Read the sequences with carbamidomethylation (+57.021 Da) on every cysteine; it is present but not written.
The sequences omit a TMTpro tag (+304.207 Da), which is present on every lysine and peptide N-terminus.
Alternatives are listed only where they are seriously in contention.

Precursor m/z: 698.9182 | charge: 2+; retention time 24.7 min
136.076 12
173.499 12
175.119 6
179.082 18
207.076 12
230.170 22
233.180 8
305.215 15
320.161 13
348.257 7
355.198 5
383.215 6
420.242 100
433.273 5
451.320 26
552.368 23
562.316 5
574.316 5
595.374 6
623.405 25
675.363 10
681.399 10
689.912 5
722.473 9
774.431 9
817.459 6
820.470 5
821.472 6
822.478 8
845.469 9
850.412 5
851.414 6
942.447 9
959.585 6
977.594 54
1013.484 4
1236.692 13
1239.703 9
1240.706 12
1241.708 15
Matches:
* DPGTVATK, probability 99%
Explained intensity: 56%; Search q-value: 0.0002; Organism: Rattus norvegicus
Explained peaks:
420.24  b1
977.59  y7
451.32  y1
623.41  y3
552.37  y2
305.22  tag ion
675.36  b4
845.47  b6
722.47  y4
774.43  b5
959.59  y7-H2O
574.32  b3
689.91  p-H2O++
355.20  int(PGTV)

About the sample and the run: Sample organism: Rattus norvegicus. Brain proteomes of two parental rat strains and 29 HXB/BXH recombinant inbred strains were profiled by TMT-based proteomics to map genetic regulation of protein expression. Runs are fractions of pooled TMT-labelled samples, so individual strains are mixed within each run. Experimental condition: material: whole brain. The proteins were cleaved with trypsin. Fragment spectra were generated by HCD and measured on Orbitrap Fusion.